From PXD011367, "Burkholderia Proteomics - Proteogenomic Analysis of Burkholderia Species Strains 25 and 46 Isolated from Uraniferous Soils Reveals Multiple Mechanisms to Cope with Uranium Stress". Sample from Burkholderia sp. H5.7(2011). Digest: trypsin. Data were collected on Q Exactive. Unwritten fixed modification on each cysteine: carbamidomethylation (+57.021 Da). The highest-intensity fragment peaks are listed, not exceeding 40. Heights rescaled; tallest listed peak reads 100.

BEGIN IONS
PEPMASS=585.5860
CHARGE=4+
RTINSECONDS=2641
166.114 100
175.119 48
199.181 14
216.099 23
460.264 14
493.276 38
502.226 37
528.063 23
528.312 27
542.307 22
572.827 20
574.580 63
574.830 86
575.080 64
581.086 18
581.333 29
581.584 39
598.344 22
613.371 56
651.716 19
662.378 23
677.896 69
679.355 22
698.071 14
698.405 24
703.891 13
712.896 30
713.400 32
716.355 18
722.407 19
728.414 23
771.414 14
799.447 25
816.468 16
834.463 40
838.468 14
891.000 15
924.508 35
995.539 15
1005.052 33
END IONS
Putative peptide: TERDTLLRPLQTVSGIVERR
P(correct): 99%
PTMs: none
Chemical formula: C99H175N33O32
Calculated mass: 2338.3081 Da
Precursor mass error: +2.9 ppm
Share of listed intensity explained: 67%
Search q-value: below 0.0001
Observed mass: 2338.315 Da
Stretches of unproven order: T1-E2, T5-L6, L7-R8, P9-L10, S14-G15
Matched peaks: y2 2+ at 166.114; y1 at 175.119; y3 at 460.264; b8 2+ at 493.276; b4 at 502.226; y18 4+ at 528.063; y18 4+ M+1 at 528.312; y4-NH3 at 542.307; y10 2+ at 572.827; prec-H2O 4+ at 581.086; prec-NH3 4+ at 581.333; prec-NH3 4+ M+1 at 581.584; b10 2+ at 598.344; y16 3+ at 613.371; y17 3+ at 651.716; b11 2+ at 662.378; y12 2+ at 677.896; b12-H2O 2+ at 703.891; b12 2+ at 712.896; b12 2+ M+1 at 713.400; b6 at 716.355; b19 3+ at 722.407; y7-NH3 at 799.447; y7 at 816.468; b15 2+ at 834.463; b16 2+ at 891.000; b18 2+ at 1005.052